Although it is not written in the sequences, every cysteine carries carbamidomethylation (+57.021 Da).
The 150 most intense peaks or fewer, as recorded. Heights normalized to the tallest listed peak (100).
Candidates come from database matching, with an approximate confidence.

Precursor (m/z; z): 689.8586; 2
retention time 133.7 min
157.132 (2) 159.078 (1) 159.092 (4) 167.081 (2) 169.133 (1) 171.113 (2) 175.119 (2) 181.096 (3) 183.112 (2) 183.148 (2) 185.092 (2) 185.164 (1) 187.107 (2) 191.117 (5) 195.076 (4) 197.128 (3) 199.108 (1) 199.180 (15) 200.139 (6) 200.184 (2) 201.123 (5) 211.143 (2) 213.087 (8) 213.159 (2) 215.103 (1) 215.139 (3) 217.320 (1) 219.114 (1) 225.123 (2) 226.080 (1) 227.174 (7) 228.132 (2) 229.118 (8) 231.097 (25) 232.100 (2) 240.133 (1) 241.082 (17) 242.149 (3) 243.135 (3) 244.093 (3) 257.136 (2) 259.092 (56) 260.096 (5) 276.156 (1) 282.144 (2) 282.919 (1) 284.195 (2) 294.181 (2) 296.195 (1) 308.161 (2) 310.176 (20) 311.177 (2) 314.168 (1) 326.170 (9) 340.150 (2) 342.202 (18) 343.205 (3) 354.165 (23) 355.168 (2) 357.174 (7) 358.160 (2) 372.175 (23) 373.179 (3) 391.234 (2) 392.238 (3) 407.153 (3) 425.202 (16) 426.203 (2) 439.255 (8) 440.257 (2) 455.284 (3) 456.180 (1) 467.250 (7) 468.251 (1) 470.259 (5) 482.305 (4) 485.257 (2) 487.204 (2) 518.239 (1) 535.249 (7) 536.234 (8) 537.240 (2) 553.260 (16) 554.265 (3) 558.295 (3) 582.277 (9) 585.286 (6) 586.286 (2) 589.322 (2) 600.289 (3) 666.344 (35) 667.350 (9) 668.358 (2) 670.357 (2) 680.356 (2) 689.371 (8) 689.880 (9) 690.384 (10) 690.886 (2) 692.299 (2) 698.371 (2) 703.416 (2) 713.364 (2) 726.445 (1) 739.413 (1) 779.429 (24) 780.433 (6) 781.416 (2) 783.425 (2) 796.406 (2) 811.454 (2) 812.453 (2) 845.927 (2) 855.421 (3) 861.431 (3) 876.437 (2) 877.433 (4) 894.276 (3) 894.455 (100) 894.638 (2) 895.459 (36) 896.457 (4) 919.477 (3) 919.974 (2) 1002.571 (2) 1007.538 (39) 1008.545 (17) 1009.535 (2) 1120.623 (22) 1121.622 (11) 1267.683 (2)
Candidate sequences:
1. EELIDILQDYK | very high
Modified residues: none
Chemical formula: C62H99N13O22
Calculated monoisotopic mass: 1377.7028 Da
Precursor error: -0.1 ppm
Bond coverage: 8 of 10
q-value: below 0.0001
Precursor neutral mass: 1377.703 Da
Stretches of unproven order: Y10-K11
Explained peaks:
internal-LI-CO: 199.180
internal-LI-CO isotope: 200.184
internal-ID-CO: 201.123
internal-EL-CO: 215.139
internal-EL-H2O: 225.123
internal-LI: 227.174
internal-ID: 229.118
a2: 231.097
a2 isotope: 232.100
b2-H2O: 241.082
internal-LQ: 242.149
internal-EL: 243.135
internal-QD: 244.093
b2: 259.092
b2 isotope: 260.096
y2: 310.176
y2 isotope: 311.177
internal-LID: 342.202
internal-LID isotope: 343.205
b3-H2O: 354.165
b3-H2O isotope: 355.168
internal-LQD: 357.174
b3: 372.175
b3 isotope: 373.179
internal-QDY: 407.153
y3: 425.202
y3 isotope: 426.203
internal-LIDI: 455.284
b4-H2O: 467.250
b4-H2O isotope: 468.251
internal-DILQ: 470.259
b4: 485.257
y4-H2O: 535.249
y4-NH3: 536.234
y4-NH3 isotope: 537.240
y4: 553.260
y4 isotope: 554.265
b5-H2O: 582.277
b5: 600.289
y5: 666.344
y5 isotope: 667.350
y5 2nd isotope: 668.358
b6: 713.364
y6: 779.429
y6 isotope: 780.433
y7-H2O: 876.437
y7-NH3: 877.433
y7: 894.455
y7 isotope: 895.459
y7 2nd isotope: 896.457
y8: 1007.538
y8 isotope: 1008.545
y9: 1120.623
y9 isotope: 1121.622

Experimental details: This one is from Aquifex aeolicus. Experimental condition: strain: VF5; material: cells; medium: SME mineral medium with H2/CO2 and thiosulfate; time: late exponential phase; extract: soluble fraction. Digested with trypsin. MS2 spectra: HCD, acquired on Q Exactive.